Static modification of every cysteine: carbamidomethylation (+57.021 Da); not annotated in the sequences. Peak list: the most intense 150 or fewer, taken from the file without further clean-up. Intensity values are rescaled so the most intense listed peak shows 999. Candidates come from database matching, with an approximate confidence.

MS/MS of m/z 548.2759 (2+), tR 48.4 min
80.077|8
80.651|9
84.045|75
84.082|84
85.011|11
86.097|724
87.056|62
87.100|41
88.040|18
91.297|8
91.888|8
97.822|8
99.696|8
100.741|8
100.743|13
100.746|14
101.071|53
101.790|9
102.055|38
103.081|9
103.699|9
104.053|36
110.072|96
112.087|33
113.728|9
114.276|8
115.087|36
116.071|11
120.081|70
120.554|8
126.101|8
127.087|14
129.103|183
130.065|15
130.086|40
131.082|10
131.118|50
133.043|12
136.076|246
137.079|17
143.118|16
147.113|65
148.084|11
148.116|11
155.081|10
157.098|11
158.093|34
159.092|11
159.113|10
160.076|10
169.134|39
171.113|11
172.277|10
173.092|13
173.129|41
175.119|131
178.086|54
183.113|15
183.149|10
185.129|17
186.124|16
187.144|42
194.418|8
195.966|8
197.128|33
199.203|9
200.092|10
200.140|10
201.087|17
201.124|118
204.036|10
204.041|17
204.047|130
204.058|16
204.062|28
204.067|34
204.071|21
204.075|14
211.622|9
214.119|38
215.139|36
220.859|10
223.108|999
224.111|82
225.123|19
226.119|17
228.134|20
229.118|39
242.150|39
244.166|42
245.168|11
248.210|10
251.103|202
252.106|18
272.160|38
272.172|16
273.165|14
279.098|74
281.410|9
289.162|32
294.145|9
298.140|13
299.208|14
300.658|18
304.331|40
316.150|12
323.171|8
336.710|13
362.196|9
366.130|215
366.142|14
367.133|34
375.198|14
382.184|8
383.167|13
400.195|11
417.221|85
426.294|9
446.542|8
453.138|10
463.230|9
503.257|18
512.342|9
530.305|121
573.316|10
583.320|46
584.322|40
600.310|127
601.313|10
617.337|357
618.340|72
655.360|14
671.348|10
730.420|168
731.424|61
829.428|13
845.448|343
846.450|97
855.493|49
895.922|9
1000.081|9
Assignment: SYDLSIQNR
Match probability: 99%
Modifications: none; Elemental formula: C46H74N14O17; Monoisotopic mass: 1094.5356 Da; Error: +1.5 ppm; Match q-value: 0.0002; Measured neutral mass: 1094.537 Da; Residues whose order the peaks leave open: S1-Y2
Fragment ions:
  223.108 a2
  86.097 Imm-L/I
  617.337 y5
  845.448 y7
  136.076 Imm-Y
  366.130 b3
  251.103 b2
  730.420 y6
  175.119 y1
  600.310 y5-NH3
  530.305 y4
  201.124 int LS
  846.450 y7 isotope
  417.221 y3
  224.111 a2 isotope
  84.045 Imm-Q-NH3
  279.098 int YD
  618.340 y5 isotope
  87.056 Imm-N
  731.424 y6 isotope
  101.071 Imm-Q
  87.100 Imm-L/I isotope
  173.129 int LS-CO
  242.150 int IQ
  229.118 int DL
  158.093 y1-NH3
  367.133 b3 isotope
  112.087 Imm-R-NH3
  289.162 y2
  88.040 Imm-D
  300.658 y5-NH3++
  252.106 b2 isotope
  137.079 Imm-Y isotope
  183.113 int LS-H2O
  298.140 int DLS-H2O
  316.150 int DLS
  400.195 y3-NH3
  601.313 y5-NH3 isotope

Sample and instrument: For digestion, trypsin was used. Note that the instrument was Q Exactive.